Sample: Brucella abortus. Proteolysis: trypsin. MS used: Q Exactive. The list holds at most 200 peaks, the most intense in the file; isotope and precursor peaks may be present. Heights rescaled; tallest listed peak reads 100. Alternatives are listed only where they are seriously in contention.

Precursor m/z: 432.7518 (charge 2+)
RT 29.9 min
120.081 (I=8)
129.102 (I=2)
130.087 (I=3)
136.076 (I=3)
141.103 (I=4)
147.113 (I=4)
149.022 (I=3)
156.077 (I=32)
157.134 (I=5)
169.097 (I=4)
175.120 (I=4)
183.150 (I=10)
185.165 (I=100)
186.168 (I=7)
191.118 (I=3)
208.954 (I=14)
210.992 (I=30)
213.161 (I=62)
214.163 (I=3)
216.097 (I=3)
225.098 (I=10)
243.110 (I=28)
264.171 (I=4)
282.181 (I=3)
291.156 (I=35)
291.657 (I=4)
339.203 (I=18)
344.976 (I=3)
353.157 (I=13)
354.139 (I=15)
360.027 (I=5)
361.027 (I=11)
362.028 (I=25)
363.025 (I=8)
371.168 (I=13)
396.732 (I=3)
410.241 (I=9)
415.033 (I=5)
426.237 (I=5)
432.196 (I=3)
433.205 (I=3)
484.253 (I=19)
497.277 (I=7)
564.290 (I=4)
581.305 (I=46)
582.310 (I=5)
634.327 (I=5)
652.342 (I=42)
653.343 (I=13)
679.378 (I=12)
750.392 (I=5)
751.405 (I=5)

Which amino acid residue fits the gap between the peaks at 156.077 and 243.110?
It works out to 87.033, which fits serine (S) (residue mass 87.032).

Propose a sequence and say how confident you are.
IVAPLQSH, very high

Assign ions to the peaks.
y1 = 156.077 | y2 = 243.110 | y3 = 371.168 | y4 = 484.253 | y5 = 581.305 | y5(2+) = 291.156 | y6 = 652.342 | y7 = 751.405 | b2 = 213.161 | y2-H2O = 225.098 | y3-H2O = 353.157 | y3-NH3 = 354.139 | y6-H2O = 634.327 | a2 = 185.165 | AP-CO internal = 141.103 | AP internal = 169.097 | QS internal = 216.097 | APL internal = 282.181 | PLQ internal = 339.203 | APLQ internal = 410.241 | PLQS internal = 426.237 | a2 iso1 = 186.168 | b2 iso1 = 214.163 | y5(2+) iso1 = 291.657 | y5 iso1 = 582.310 | y6 iso1 = 653.343

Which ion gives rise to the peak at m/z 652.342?
You are looking at y6 at m/z 652.342, which corresponds to the last 6 residues (APLQSH), charge 1+.

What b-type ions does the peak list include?
b2.